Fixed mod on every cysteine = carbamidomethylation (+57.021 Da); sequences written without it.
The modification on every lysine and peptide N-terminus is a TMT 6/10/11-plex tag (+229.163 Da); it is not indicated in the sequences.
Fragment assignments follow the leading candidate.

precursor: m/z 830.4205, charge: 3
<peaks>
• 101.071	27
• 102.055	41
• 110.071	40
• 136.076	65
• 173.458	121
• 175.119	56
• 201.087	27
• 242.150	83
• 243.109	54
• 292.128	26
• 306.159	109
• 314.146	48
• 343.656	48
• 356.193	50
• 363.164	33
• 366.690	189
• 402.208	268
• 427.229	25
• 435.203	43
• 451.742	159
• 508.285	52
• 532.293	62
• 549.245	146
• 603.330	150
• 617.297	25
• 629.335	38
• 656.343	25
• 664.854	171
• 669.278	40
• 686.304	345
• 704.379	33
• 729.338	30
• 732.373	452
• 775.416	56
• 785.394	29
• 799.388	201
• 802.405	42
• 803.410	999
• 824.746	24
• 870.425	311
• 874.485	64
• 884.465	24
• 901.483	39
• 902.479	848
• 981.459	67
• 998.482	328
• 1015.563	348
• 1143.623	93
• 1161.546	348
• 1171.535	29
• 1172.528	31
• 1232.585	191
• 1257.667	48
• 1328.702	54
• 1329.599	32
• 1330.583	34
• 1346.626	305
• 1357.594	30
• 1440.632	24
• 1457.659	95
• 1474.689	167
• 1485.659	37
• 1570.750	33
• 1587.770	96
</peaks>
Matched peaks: 175.12: y1; 306.16: y2; 435.20: y3; 549.25: y4; 686.30: y5; 343.66: y5 2+; 799.39: y6; 870.43: y7; 998.48: y8; 1161.55: y9; 1232.59: y10; 1346.63: y11; 1474.69: y12; 1587.77: y13; 532.29: b4; 603.33: b5; 732.37: b6; 803.41: b7; 902.48: b8; 1015.56: b9; 1143.62: b10; 1257.67: b11; 1328.70: b12; 669.28: y5-NH3; 981.46: y8-NH3; 1329.60: y11-NH3; 1457.66: y12-NH3; 729.34: y12-NH3 2+; 1570.75: y13-NH3; 785.39: b7-H2O; 884.47: b8-H2O; 704.38: a6; 775.42: a7; 874.49: a8; 824.75: prec-NH3 3+; 201.09: internal AE; 242.15: internal LQ; 243.11: internal QN; 292.13: internal YQ; 314.15: internal QNA; 356.19: internal LQN; 363.16: internal AYQ; 427.23: internal LQNA; 101.07: imm. Q; 102.06: imm. E; 110.07: imm. H; 136.08: imm. Y
Sequences that fit: {"GTGSAEAVLQNAYQAIHNEMR": "almost certain"}
Modifications: only the fixed ones
Molecular formula: C102[13C]4H170N31[15N]O35S
Theoretical neutral mass: 2488.2332 Da
Explained intensity: 84%
Bond coverage: 17 of 20
Protein: A-kinase anchor protein 3 (AKAP3, O75969)
Protein positions: 722-742
Order taken from the database: G1-S4

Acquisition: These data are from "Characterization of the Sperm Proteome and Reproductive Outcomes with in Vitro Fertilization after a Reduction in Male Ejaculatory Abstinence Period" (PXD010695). The specimen is from Homo sapiens. Sample details: material: sperm from semen; clinical group: normal. Proteins were digested with trypsin. Tandem mass spectra were obtained on Orbitrap Fusion by means of HCD fragmentation.